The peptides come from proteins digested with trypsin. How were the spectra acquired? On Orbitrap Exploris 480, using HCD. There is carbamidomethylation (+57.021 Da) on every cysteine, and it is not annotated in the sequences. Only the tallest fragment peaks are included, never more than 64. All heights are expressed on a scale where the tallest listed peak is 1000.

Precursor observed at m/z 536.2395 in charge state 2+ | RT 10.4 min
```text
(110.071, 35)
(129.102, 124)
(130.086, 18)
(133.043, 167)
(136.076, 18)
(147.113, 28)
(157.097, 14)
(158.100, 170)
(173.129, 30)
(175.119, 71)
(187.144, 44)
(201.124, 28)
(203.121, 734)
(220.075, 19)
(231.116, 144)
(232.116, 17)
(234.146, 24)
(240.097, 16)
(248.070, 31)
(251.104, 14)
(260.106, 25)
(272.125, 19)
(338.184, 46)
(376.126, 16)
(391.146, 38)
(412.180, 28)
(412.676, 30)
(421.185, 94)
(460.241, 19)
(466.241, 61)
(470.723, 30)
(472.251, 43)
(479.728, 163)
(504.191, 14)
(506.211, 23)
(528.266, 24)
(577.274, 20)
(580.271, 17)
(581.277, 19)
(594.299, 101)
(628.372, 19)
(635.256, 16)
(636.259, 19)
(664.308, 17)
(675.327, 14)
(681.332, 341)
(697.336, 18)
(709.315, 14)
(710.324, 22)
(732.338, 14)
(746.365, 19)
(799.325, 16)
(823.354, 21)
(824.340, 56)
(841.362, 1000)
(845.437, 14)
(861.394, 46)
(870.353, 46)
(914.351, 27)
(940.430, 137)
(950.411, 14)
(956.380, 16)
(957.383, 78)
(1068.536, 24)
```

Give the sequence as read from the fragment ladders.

The precursor appears at m/z 536.2395 with charge 2+; its neutral mass is 1070.464 Da.

y ladder, starting at 19.018 for water plus a proton, read from the C-terminus:
y1 175.119: +156.101 = R
y2 338.184: +163.065 = Y
y3 466.241: +128.057 = Q
y4 594.299: +128.058 = Q
y5 681.332: +87.033 = S
y6 841.362: +160.030 = C(+57.02)
y7 940.430: +99.068 = V
Whole peptide (MH+) minus the last y ion: 131.04 = M

Start at 1.007 (a proton) and follow the b series from the N-terminus:
b2 231.116: +230.109 = a gap that may be E + T, or M + V (this step gives no order)
b3 391.146: +160.030 = C(+57.02)

The peptide comes out as MVCSQQYR, calculated mass 1070.464 Da.

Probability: 0.99
Ions assigned: imm C(cam) (133.04); imm Y (136.08); y(1) (175.12); a(2) (203.12); int CS-CO (220.08); b(2) (231.12); int CS (248.07); int VC (260.11); y(2) (338.18); int CSQ (376.13); b(3) (391.15); y(6)-H2O++ (412.18); y(6)-NH3++ (412.68); y(6)++ (421.19); y(3) (466.24); y(7)++ (470.72); int CSQQ (504.19); y(4)-NH3 (577.27); y(4) (594.30); y(5)-NH3 (664.31); y(5) (681.33); y(6)-H2O (823.35); y(6)-NH3 (824.34); y(6) (841.36); y(7) (940.43)